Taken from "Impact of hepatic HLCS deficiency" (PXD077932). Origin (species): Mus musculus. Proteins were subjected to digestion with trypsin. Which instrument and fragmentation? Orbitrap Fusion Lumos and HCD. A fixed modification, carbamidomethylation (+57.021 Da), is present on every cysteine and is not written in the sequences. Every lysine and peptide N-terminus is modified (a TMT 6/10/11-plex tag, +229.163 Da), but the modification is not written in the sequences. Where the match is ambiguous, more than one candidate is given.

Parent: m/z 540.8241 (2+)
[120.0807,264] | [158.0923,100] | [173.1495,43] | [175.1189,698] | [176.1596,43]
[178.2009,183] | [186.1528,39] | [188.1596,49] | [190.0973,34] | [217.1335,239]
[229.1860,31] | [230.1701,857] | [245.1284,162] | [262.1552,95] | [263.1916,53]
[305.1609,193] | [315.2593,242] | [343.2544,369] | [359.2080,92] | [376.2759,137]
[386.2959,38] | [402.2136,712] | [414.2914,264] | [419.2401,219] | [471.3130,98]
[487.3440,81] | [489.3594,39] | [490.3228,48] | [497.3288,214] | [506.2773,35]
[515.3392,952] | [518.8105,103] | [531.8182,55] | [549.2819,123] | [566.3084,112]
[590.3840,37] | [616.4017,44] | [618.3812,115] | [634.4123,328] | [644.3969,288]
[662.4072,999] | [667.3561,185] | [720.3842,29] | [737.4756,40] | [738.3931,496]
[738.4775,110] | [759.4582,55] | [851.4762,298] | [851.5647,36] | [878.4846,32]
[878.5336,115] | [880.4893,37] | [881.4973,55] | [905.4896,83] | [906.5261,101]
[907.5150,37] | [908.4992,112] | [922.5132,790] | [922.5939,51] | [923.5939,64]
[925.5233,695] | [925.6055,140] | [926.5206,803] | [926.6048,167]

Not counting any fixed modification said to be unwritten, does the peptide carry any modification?
Modifications to report: none.

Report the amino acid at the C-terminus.
Arginine, i.e. R.

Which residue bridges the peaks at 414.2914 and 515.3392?
The peaks are 101.0478 apart, matching threonine (T) with residue mass 101.0477.

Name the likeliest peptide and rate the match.
LATFPFR
Match probability: 99%
Runners-up: -

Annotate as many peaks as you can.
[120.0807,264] F immonium | [158.0923,100] y1-NH3 | [173.1495,43] unknown | [175.1189,698] y1 | [176.1596,43] unknown
[178.2009,183] unknown | [186.1528,39] unknown | [188.1596,49] unknown | [190.0973,34] unknown | [217.1335,239] FP-CO internal
[229.1860,31] unknown | [230.1701,857] tag ion | [245.1284,162] FP internal | [262.1552,95] unknown | [263.1916,53] unknown
[305.1609,193] y2-NH3 | [315.2593,242] a1 | [343.2544,369] b1 | [359.2080,92] unknown | [376.2759,137] unknown
[386.2959,38] a2 | [402.2136,712] y3-NH3 | [414.2914,264] b2 | [419.2401,219] y3 | [471.3130,98] unknown
[487.3440,81] a3 | [489.3594,39] unknown | [490.3228,48] unknown | [497.3288,214] b3-H2O | [506.2773,35] unknown
[515.3392,952] b3 | [518.8105,103] unknown | [531.8182,55] prec-H2O^2 | [549.2819,123] y4-NH3 | [566.3084,112] y4
[590.3840,37] unknown | [616.4017,44] unknown | [618.3812,115] unknown | [634.4123,328] a4 | [644.3969,288] b4-H2O
[662.4072,999] b4 | [667.3561,185] y5 | [720.3842,29] y6-H2O | [737.4756,40] unknown | [738.3931,496] y6
[738.4775,110] unknown | [759.4582,55] b5 | [851.4762,298] unknown | [851.5647,36] unknown | [878.4846,32] unknown
[878.5336,115] a6 | [880.4893,37] unknown | [881.4973,55] unknown | [905.4896,83] unknown | [906.5261,101] b6
[907.5150,37] unknown | [908.4992,112] unknown | [922.5132,790] unknown | [922.5939,51] unknown | [923.5939,64] unknown
[925.5233,695] unknown | [925.6055,140] unknown | [926.5206,803] unknown | [926.6048,167] unknown

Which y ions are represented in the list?
y1, y3, y4, y5 and y6.

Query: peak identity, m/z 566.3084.
You are looking at y4 at m/z 566.3084, which corresponds to the last 4 residues (FPFR), charge 1+.

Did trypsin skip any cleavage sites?
No, none.

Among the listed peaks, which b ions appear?
b1, b2, b3, b4, b5 and b6.